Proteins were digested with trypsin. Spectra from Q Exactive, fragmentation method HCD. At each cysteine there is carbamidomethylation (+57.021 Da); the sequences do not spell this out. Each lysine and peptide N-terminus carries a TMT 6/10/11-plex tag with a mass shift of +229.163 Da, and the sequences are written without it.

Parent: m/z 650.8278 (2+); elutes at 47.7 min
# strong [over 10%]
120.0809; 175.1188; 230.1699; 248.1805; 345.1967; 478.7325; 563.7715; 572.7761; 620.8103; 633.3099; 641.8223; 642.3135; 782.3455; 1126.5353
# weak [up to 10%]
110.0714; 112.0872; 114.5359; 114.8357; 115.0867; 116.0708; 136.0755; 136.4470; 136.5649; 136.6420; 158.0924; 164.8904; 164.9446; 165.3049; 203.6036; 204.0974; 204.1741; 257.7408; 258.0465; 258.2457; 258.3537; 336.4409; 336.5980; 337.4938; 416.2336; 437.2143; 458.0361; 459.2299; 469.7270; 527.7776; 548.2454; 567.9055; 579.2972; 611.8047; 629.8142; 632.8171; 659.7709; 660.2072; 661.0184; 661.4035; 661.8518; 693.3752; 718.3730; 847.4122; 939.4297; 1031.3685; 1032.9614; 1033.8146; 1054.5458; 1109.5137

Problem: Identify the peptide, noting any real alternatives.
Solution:
1. DAYREFDR [90%]

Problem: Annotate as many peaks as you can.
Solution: 112.0872 [imm(R-NH3)], 120.0809 [imm(F)], 136.0755 [imm(Y)], 158.0924 [y1-NH3], 175.1188 [y1], 230.1699 [tag ion], 345.1967 [b1], 416.2336 [b2], 437.2143 [y3], 469.7270 [y7-H2O^2], 478.7325 [y7^2], 548.2454 [y4-H2O], 563.7715 [b7^2], 579.2972 [b3], 641.8223 [parent-H2O^2], 642.3135 [parent-NH3^2], 718.3730 [b4-NH3], 847.4122 [b5-NH3], 939.4297 [y7-NH3], 1109.5137 [b7-NH3], 1126.5353 [b7]

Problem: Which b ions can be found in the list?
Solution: b1, b2, b3 and b7.

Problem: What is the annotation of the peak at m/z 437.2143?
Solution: What appears at m/z 437.2143 is y3, namely the last 3 residues (FDR), charge 1+.

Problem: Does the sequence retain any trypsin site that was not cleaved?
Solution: The number of missed sites is 1: after R4.

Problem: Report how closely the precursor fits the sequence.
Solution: Compared with the calculated m/z (650.8278), the error amounts to 0.0 ppm.